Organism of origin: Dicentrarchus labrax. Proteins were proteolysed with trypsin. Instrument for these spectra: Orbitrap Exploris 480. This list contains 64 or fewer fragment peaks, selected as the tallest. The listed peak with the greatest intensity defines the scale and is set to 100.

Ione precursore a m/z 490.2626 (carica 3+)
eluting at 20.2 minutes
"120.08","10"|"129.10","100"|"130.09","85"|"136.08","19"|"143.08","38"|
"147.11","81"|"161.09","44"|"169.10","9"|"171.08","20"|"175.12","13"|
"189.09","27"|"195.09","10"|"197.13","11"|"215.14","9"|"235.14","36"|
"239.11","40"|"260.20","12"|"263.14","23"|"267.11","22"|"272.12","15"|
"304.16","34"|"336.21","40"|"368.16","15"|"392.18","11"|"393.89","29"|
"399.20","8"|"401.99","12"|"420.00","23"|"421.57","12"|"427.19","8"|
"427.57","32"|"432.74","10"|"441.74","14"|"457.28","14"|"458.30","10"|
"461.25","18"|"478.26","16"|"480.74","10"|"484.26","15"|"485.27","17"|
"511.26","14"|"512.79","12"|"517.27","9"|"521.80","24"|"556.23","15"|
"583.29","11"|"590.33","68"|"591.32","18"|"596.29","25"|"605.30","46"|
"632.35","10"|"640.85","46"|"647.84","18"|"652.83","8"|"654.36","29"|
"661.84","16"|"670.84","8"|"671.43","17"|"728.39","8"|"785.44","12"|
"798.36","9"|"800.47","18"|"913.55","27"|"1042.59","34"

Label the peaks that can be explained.
129.10 is y1-H2O+; 130.09 is y1-NH3+; 147.11 is y1+; 161.09 is a2+; 171.08 is b2-H2O+; 189.09 is b2+; 197.13 is TI-H2O internal; 215.14 is TI internal; 239.11 is TH internal; 260.20 is y2+; 267.11 is HE internal; 272.12 is b3-H2O+; 336.21 is y6++; 368.16 is THE internal; 393.89 is y10+++; 399.20 is a4+; 427.19 is b4+; 427.57 is y11+++; 457.28 is y8++; 458.30 is y4+; 461.25 is y12+++; 484.26 is parent-H2O+++; 512.79 is y9-H2O++; 521.80 is y9++; 556.23 is b5+; 590.33 is y10++; 596.29 is b11-H2O++; 605.30 is b11++; 640.85 is y11++; 652.83 is b12-H2O++; 661.84 is b12++; 798.36 is b7+; 800.47 is y7+; 913.55 is y8+; 1042.59 is y9+

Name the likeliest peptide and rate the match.
STTHELEGRPTIK (very high)